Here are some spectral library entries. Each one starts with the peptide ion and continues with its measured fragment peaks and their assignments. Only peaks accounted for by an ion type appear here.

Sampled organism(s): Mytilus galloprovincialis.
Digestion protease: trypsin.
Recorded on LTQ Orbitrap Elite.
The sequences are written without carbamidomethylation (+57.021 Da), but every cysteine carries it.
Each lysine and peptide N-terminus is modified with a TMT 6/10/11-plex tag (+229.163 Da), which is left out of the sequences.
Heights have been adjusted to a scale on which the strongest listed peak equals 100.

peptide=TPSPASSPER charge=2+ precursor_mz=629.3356
158.092 5 y1-NH3
175.119 31 y1
230.171 54 intact tag
303.223 29 a1
331.218 28 b1
353.184 4 internal-PSPA
384.188 22 y3-NH3
401.215 8 y3
488.249 4 y4
515.302 14 b3
575.279 5 y5
683.395 9 b5
726.344 8 y7-NH3
743.369 16 y7
770.426 11 b6
829.464 7 a7
830.403 10 y8
839.441 8 b7-H2O
857.455 7 b7
909.440 4 y9-H2O
910.432 10 y9-NH3
927.453 100 y9
Probability correct: 99%

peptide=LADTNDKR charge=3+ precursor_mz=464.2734
158.092 6 y1-NH3
175.118 22 y1
230.170 100 intact tag
315.259 14 a1
343.254 19 b1
414.291 20 b2
515.347 5 y2-NH3
529.319 46 b3
630.372 15 b4
744.407 11 b5
859.433 34 b6
Probability correct: 99%